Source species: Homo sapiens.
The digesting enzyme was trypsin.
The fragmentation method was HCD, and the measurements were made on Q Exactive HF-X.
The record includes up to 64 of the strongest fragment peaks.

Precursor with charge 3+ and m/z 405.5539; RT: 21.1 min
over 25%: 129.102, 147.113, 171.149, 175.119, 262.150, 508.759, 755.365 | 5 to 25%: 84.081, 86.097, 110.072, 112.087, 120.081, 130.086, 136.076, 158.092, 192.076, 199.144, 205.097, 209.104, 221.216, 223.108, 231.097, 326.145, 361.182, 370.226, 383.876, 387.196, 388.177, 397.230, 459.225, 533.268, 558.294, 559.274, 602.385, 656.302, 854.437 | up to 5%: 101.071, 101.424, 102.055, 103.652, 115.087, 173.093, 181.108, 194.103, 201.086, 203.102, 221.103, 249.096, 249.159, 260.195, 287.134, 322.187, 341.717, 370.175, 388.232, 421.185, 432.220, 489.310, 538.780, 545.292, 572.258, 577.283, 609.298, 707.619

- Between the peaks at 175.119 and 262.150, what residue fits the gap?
  Spacing 87.031 -> serine (S), residue mass 87.032.

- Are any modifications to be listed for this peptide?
  No reportable modification.

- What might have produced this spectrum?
  VVVTGREPDSR (98%)

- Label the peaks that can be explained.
  102.055: imm E; 112.087: imm R-17; 158.092: y1-17; 171.149: a2; 175.119: y1; 199.144: b2; 262.150: y2; 459.225: y8^2+; 508.759: y9^2+; 558.294: y10^2+

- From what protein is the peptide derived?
  BTB/POZ domain-containing protein KCTD7 (KCTD7, Q96MP8), residues 2 to 12.